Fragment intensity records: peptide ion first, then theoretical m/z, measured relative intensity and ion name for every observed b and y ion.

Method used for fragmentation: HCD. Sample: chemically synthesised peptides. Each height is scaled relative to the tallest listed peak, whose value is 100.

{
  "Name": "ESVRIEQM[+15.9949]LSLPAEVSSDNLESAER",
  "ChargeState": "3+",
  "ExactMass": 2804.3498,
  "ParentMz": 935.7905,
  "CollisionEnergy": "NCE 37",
  "mass": [1107.491, 1503.692, 818.400, 175.119, 462.231, 1302.672, 842.437, 1206.560, 1020.459, 714.378, 495.240, 1189.588, 989.472, 591.273, 933.427, 1335.602, 1406.639, 1172.570, 421.722, 704.357, 595.298, 375.199, 472.251, 585.336, 304.162, 1102.556],
  "rel": [100, 71, 69, 45, 45, 43, 42, 41, 39, 28, 27, 26, 26, 26, 25, 21, 20, 14, 14, 14, 13, 10, 10, 9, 8, 7],
  "label": ["y10", "y14", "y7", "y1", "y4", "b11", "b7", "y11", "y9", "b6", "b8(2+)", "b10", "b8", "y5", "y8", "y12", "y13", "b21(2+)", "b7(2+)", "y6", "b10(2+)", "y3", "b4", "b5", "y2", "b9"]
}

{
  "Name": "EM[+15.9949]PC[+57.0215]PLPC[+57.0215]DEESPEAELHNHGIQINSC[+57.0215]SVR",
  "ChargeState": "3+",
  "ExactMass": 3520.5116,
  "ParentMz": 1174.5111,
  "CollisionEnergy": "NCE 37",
  "mass": [1133.573, 963.468, 175.119, 1270.632, 1389.614, 277.085, 1031.000, 722.325, 1384.675, 1521.734, 835.409, 631.221, 817.913, 1634.818, 608.282],
  "rel": [100, 61, 57, 50, 50, 47, 46, 43, 38, 35, 35, 25, 21, 17, 17],
  "label": ["y10", "y8", "y1", "y11", "y24(2+)", "b2", "y18(2+)", "y6", "y12", "y13", "y7", "b5", "y14(2+)", "y14", "y5"]
}

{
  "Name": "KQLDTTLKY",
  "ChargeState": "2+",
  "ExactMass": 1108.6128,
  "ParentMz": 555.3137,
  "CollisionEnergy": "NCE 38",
  "mass": [310.176, 370.245, 182.081, 257.161, 485.272, 687.367, 800.451, 625.356, 423.260, 586.320, 853.467, 740.383, 981.525, 524.308, 928.546],
  "rel": [100, 25, 23, 22, 20, 19, 14, 9, 9, 9, 8, 5, 4, 3, 1],
  "label": ["y2", "b3", "y1", "b2", "b4", "b6", "b7", "y5", "y3", "b5", "y7", "y6", "y8", "y4", "b8"]
}

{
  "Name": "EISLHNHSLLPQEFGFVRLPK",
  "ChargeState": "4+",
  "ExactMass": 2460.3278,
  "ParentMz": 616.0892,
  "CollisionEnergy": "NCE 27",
  "mass": [659.369, 740.408, 816.509, 439.915, 715.911, 673.702, 482.292, 572.809, 772.453, 516.267, 243.134, 815.969, 459.725, 244.166, 749.886, 711.397, 963.577, 628.016, 685.365, 759.488, 610.843, 546.814, 1092.620, 408.758, 477.610, 1144.611, 416.209, 702.369, 513.351, 778.102, 147.113, 884.499, 380.247, 621.336, 500.260, 1031.527, 851.931, 357.250, 580.309, 740.064, 831.411, 549.283, 457.246],
  "rel": [100, 72, 24, 20, 19, 17, 14, 12, 10, 9, 9, 9, 7, 7, 6, 6, 6, 6, 5, 5, 5, 4, 4, 4, 4, 3, 3, 3, 3, 3, 3, 2, 2, 2, 2, 2, 2, 1, 1, 1, 1, 1, 1],
  "label": ["y11(2+)", "y19(3+)", "y7", "y11(3+)", "y12(2+)", "y17(3+)", "y8(2+)", "b10(2+)", "y13(2+)", "b9(2+)", "b2", "y14(2+)", "b8(2+)", "y2", "b13(2+)", "y18(3+)", "y8", "y16(3+)", "b12(2+)", "y6", "y10(2+)", "y9(2+)", "y9", "y7(2+)", "y12(3+)", "b10", "b7(2+)", "b18(3+)", "y4", "y20(3+)", "y1", "y15(2+)", "y6(2+)", "b11(2+)", "b13(3+)", "b9", "b15(2+)", "y3", "b5", "b19(3+)", "b7", "b14(3+)", "b12(3+)"]
}